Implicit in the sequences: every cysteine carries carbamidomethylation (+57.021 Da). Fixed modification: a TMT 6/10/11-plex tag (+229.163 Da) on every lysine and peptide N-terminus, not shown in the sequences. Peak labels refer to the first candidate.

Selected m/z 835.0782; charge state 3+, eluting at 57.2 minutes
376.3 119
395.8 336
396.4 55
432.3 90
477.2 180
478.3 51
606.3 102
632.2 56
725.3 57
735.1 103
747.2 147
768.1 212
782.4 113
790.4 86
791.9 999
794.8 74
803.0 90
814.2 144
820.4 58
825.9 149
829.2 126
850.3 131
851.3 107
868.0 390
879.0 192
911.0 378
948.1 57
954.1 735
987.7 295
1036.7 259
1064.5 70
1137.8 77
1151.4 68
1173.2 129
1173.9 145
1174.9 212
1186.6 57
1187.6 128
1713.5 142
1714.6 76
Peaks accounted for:
376.3 y1
790.4 y3
395.8 y3++
814.2 y10++
879.0 y11++
1036.7 y14++
432.3 b2
632.2 b4
747.2 b5
1713.5 b13
1064.5 b15++
725.3 y9-H2O++
829.2 precursor-H2O+++
1714.6 b13 isotope
Candidates:
1. SDAEDECFSQEADGKK - 0.90
PTMs: only the fixed ones
Calculated monoisotopic mass: 2502.2153 Da
Source protein: Phosphatidylinositol 4-kinase alpha (Pi4ka, E9Q3L2)
Protein positions: 1829-1844
Species: Mus musculus
Order not shown by the fragments: S1-D2, A3-E4, C7-D13, G14-K15

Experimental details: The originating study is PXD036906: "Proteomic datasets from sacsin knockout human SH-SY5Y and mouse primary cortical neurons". The biological source of the sample is Mus musculus. Proteins were proteolysed with trypsin. The technique used to fragment the peptides was CID. Fragment masses are of low resolution, good to about 0.5 m/z.